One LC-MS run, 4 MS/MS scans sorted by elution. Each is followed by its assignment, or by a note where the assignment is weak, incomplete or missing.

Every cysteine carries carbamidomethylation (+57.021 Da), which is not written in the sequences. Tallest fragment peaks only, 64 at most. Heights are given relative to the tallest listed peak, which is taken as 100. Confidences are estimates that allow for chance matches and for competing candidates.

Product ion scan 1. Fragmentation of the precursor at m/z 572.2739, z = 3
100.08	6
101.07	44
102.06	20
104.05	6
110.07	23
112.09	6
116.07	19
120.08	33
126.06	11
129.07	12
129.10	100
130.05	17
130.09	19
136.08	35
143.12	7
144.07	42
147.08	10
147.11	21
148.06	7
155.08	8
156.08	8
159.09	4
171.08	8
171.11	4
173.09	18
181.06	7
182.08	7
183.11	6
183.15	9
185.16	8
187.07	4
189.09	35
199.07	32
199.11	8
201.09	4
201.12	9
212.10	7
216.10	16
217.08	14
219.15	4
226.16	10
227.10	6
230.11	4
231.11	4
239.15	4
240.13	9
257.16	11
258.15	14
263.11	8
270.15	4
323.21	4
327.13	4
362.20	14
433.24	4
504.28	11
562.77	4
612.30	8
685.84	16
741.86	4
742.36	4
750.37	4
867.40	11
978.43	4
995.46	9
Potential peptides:
  DTQFVRFDSDAASQK, very high, 99%
Error: +2.4 ppm | Order not shown by the fragments: D1-T2, R6-D10, S13-Q14
Peak annotations:
mz,ion
147.11,y1
362.20,y3
433.24,y4
504.28,y5
562.77,y10 2+
612.30,y11 2+
685.84,y12 2+
217.08,b2
129.10,y1-H2O
130.09,y1-NH3
257.16,y2-H2O
258.15,y2-NH3
173.09,y3-NH3 2+
199.07,b2-H2O
327.13,b3-H2O
189.09,a2
212.10,internal-AAS-H2O
230.11,internal-AAS
101.07,Q immonium
112.09,R-NH3 immonium
120.08,F immonium

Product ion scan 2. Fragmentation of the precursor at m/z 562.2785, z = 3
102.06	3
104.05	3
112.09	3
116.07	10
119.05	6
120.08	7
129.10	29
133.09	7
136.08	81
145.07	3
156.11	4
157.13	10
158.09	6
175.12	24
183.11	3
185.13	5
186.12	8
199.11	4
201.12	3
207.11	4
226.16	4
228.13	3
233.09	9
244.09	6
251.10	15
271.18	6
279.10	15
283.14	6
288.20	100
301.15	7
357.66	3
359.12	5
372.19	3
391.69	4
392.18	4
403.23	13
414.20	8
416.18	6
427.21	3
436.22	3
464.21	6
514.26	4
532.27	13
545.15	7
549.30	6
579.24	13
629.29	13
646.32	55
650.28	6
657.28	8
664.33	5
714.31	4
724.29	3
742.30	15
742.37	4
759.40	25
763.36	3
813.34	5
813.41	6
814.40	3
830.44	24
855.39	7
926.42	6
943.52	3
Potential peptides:
  YDGKDYIALNEDLR, moderate, 70%
  YDGKDYLALNEDLR, very low, 30%
Peak annotations (best match):
mz,ion
175.12,y1
288.20,y2
403.23,y3
532.27,y4
646.32,y5
759.40,y6
830.44,y7
943.52,y8
279.10,b2
464.21,b4
579.24,b5
742.30,b6
855.39,b7
926.42,b8
158.09,y1-NH3
271.18,y2-NH3
514.26,y4-H2O
629.29,y5-NH3
742.37,y6-NH3
813.41,y7-NH3
724.29,b6-H2O
251.10,a2
436.22,a4
714.31,a6
157.13,internal-IA-CO
185.13,internal-IA
186.12,internal-GK
228.13,internal-LN
244.09,internal-NE
301.15,internal-DGK
359.12,internal-NED
392.18,internal-DYI
416.18,internal-DGKD
102.06,E immonium
112.09,R-NH3 immonium
136.08,Y immonium

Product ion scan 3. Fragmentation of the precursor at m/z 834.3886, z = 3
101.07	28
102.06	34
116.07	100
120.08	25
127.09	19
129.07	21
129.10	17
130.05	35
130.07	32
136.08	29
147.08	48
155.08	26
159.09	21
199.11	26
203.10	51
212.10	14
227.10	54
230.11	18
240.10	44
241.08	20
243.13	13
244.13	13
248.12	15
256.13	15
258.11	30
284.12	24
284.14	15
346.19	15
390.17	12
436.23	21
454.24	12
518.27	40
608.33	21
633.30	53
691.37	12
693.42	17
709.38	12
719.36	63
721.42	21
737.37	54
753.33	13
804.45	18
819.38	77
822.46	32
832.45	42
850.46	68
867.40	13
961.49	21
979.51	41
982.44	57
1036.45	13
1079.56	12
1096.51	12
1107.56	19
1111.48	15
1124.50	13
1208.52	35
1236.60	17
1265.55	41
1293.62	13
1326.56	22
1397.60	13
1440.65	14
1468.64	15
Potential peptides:
  EPRAPWIEQEGPEYWDLQ[Deamidated]TR, moderate, 65%
  EPRAPWIEQEGPEYWDLQTR isolated at M+1, very low, 20%
Peak annotations (best match):
mz,ion
633.30,y10 2+
227.10,b2
454.24,b4
737.37,b6
850.46,b7
979.51,b8
1107.56,b9
1236.60,b10
1293.62,b11
753.33,y12-NH3 2+
436.23,b4-H2O
719.36,b6-H2O
832.45,b7-H2O
961.49,b8-H2O
102.06,a1
199.11,a2
709.38,a6
822.46,a7
1079.56,a9
284.12,internal-EGP
390.17,internal-PEY
608.33,internal-PRAPW
721.42,internal-PRAPWI
101.07,Q immonium
136.08,Y immonium
159.09,W immonium

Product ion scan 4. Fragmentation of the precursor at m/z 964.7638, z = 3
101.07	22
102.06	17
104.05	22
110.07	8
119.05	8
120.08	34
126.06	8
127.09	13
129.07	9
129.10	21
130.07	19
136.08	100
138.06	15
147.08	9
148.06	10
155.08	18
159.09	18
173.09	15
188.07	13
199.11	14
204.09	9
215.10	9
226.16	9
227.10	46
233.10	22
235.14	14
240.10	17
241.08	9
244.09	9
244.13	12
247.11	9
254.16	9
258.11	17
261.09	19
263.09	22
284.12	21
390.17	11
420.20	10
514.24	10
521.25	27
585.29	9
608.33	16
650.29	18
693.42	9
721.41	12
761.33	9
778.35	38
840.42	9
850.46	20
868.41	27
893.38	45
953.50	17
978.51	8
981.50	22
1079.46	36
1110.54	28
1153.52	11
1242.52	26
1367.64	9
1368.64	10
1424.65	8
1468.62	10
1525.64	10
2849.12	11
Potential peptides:
  MEPRAPWIEQEGPEYWDQETRNM, very high, 99%
Error: +1.8 ppm | Order not shown by the fragments: M1-E2, P3-R4, P6-W7, Q10-E11, P13-E14, R21-M23
Peak annotations:
mz,ion
420.20,y3
521.25,y4
650.29,y5
778.35,y6
893.38,y7
1079.46,y8
1242.52,y9
1468.62,y11
1525.64,y12
261.09,b2
514.24,b4
585.29,b5
868.41,b7
981.50,b8
1110.54,b9
1367.64,b11
1424.65,b12
761.33,y6-NH3
233.10,a2
840.42,a7
953.50,a8
127.09,internal-GP-CO
155.08,internal-GP
199.11,internal-EP-CO
227.10,internal-EP
240.10,internal-EQ-H2O
244.09,internal-DQ
254.16,internal-PR
258.11,internal-EQ
284.12,internal-EGP
390.17,internal-PEY
608.33,internal-PRAPW
721.41,internal-PRAPWI
101.07,Q immonium
102.06,E immonium
104.05,M immonium
136.08,Y immonium
159.09,W immonium
1368.64,b11 iso1

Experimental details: The specimen is from Homo sapiens. The study asks why the celiac disease associated HLA-DQ variants DQ2.5, DQ2.2 and DQ7.5 carry different disease risks by comparing the self-peptides they present. HLA-DQ molecules were affinity purified from nine EBV-transformed B-lymphoblastoid cell lines, three per DQ type, and the bound peptides were eluted. Each cell line had two biological experiments, each run in triplicate by LC-MS/MS, for label-free relative quantification and binding motif analysis. Sample details: strain: EBV-transformed B-lymphoblastoid cell line; material: cells; medium: RPMI with 10% fetal calf serum; extract: HLA-DQ bound peptides, anti-DQ affinity purification and acid elution; method: nano-LC C18, Q Exactive data-dependent acquisition, positive mode. The technique used to fragment the peptides was HCD.